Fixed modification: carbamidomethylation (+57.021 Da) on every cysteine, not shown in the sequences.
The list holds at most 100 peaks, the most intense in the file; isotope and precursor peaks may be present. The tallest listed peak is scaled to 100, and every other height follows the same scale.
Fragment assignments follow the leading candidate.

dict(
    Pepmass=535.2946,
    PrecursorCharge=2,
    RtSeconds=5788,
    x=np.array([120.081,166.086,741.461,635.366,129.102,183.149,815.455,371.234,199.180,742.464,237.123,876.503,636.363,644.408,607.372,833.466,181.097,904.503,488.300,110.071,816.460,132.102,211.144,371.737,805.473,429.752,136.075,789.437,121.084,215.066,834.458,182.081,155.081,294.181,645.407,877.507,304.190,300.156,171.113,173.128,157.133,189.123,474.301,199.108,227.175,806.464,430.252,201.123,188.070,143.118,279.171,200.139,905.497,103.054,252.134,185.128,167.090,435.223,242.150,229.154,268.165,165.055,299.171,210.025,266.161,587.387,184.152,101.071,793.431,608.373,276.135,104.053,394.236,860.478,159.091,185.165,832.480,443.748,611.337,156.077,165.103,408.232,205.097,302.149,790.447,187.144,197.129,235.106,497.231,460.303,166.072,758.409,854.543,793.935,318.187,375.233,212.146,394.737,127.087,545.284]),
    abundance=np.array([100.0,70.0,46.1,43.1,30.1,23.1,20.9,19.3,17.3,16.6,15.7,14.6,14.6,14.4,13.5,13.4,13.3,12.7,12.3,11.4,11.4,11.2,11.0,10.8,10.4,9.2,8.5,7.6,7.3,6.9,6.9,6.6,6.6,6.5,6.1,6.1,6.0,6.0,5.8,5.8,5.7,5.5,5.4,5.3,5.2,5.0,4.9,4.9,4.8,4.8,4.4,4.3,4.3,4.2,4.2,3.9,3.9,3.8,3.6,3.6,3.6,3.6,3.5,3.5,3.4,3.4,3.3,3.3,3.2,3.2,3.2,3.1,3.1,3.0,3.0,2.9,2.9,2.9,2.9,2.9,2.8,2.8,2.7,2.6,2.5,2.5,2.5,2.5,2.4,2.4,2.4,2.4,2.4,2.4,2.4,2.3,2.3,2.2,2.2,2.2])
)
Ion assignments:
ion	m/z
imm. F	120.08
y1	166.09
b5	635.37
b7-H2O	815.46
y2	237.12
a8	876.50
a5	607.37
b7	833.47
b8	904.50
b4	488.30
b7-H2O isotope	816.46
a7	805.47
imm. F isotope	121.08
a8 isotope	877.51
y1 isotope	167.09
y4	435.22
a5 isotope	608.37
b8-H2O^2	443.75
b7-H2O^2	408.23
a4	460.30
b5^2	318.19
Top hit: ARIFFPTAF
Confidence: secure, 99%
PTMs: none; Mass error: -0.9 ppm; Explained intensity: 42%; From protein: Gamma-aminobutyric acid receptor subunit gamma-2 (GABRG2, P18507); Location: 453-461; Stretches of unproven order: A1-F4, P6-T7

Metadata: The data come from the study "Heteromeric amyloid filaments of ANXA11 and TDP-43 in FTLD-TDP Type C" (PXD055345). Taxon: Homo sapiens. Experimental condition: material: prefrontal cortex, sarkosyl-insoluble filament extract; clinical group: FTLD-TDP type C; extract: sarkosyl-insoluble, chymotrypsin digest; fraction: 4. The digestion used chymotrypsin. Instrument: Q Exactive Plus; fragmentation: HCD.